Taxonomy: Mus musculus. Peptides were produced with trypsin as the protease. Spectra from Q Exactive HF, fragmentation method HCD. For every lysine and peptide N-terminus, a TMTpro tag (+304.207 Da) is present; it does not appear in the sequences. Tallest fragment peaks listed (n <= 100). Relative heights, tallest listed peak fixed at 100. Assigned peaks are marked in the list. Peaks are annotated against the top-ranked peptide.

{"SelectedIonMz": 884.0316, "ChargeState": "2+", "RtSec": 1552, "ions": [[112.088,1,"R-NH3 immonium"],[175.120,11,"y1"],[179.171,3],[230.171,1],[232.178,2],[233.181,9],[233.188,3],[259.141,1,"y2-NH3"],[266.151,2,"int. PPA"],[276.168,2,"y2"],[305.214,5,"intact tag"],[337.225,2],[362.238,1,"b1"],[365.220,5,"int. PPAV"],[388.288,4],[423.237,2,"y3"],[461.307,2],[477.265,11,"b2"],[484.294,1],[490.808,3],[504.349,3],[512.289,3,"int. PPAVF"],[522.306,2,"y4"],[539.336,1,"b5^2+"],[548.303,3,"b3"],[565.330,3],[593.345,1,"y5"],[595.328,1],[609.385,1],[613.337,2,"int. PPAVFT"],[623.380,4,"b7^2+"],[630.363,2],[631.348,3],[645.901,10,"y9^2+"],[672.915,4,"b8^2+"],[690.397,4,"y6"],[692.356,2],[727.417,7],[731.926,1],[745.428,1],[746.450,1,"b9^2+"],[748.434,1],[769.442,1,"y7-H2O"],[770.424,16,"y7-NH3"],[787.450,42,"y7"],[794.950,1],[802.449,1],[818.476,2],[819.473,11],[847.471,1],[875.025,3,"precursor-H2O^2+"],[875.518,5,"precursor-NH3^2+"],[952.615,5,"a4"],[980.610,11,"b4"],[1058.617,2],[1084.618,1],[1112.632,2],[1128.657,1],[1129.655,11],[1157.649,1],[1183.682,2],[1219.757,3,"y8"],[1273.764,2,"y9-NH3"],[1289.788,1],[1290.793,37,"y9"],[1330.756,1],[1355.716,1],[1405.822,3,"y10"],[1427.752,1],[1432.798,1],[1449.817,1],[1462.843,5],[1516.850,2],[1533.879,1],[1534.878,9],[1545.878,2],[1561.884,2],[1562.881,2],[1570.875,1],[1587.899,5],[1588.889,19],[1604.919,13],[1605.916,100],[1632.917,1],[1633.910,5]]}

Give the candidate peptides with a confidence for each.
GDAKPPAVFTR (firm)